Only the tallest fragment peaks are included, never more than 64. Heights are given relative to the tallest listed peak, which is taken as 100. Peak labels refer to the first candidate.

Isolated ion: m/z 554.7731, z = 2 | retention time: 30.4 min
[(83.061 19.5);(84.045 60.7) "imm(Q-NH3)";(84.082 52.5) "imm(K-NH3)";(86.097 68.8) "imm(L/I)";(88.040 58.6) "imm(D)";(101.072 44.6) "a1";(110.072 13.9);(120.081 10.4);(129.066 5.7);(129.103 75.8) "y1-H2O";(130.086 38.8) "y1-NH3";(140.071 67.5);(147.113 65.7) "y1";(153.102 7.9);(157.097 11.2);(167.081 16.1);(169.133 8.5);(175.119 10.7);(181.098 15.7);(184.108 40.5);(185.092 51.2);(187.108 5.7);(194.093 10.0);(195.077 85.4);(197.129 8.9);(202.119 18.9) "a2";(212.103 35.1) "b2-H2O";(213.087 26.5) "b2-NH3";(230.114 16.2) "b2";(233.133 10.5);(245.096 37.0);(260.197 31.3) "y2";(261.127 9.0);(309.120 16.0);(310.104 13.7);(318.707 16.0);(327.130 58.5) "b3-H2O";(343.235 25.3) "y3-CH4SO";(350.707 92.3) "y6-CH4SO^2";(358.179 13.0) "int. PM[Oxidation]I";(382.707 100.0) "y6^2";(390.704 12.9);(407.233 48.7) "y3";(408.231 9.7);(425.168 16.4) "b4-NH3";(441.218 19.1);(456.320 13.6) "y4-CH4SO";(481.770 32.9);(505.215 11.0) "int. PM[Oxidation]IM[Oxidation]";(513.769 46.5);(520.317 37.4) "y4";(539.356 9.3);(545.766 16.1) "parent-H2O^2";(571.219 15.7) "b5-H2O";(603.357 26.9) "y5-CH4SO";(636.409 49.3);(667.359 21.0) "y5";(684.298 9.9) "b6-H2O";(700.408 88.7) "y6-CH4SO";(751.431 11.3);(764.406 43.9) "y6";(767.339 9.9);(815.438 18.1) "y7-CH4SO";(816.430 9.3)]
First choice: QTDPM[Oxidation]IM[Oxidation]LK
Reliability: 0.99
Formula: C46H81N11O16S2
Calculated monoisotopic mass: 1107.5304 Da
Matched intensity: 64%
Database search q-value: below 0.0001
Protein's organism: Homo sapiens
Measured neutral mass: 1107.532 Da

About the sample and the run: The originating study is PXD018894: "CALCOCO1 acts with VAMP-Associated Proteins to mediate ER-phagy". The specimen is from Homo sapiens. Conditions of this sample: strain: Flp-In T-REx HEK293; material: cell lysate; genotype: stable expression of EGFP-CALCOCO1; treatment: bait: EGFP-CALCOCO1; extract: GFP immunoprecipitate. Digestion was done with trypsin. Fragmentation was carried out by HCD, with Q Exactive as the instrument.